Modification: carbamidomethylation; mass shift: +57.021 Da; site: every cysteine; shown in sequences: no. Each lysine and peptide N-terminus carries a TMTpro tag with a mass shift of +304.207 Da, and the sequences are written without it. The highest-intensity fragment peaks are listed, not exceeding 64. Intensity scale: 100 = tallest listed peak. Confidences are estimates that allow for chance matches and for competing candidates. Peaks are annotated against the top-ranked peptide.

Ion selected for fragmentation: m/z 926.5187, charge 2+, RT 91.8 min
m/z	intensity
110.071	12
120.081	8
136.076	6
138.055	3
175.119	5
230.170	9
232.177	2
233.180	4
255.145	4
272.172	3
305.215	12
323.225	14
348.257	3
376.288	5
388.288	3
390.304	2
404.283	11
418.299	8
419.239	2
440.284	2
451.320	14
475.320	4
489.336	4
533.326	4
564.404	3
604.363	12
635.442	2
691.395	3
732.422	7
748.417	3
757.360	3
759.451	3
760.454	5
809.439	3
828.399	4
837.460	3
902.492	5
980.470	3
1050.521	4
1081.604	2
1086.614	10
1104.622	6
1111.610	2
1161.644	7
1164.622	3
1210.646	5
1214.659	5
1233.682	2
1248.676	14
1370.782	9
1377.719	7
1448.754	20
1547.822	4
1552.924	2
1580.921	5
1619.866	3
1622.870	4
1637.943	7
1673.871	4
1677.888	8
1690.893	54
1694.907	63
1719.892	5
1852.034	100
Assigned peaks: 175.119: y1, 272.172: y2, 837.460: y7, 419.239: y7^2, 1104.622: y10, 1161.644: y11, 1248.676: y12, 1377.719: y13, 1448.754: y14, 404.283: b1, 475.320: b2, 604.363: b3, 691.395: b4, 748.417: b5, 902.492: b7, 1086.614: b9, 1233.682: b10, 255.145: y2-17, 376.288: a1, 1852.034: parent, 120.081: imm F, 136.076: imm Y, 305.215: whole tag
Peptide: VAESGPGLAFIAYPR (confidence 99%)
Modifications: only the fixed ones
Molecular formula: C80[13C]7H135N19[15N]2O23
Calculated mass: 1851.0215 Da
Mass error: +0.7 ppm
Neutral mass: 1851.023 Da
Order not fixed by the main ion series: P6-G7, I11-Y13

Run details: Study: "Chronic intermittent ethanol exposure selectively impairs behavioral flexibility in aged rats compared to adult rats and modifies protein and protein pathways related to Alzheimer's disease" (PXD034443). In terms of species, the sample is from Rattus norvegicus. Recorded for this sample: material: hippocampus; time: young adult (8 weeks old at start); tmt mix: ethanol gavage and water gavage rats; fraction: 9. Cleavage enzyme: trypsin. Recorded on Q Exactive HF.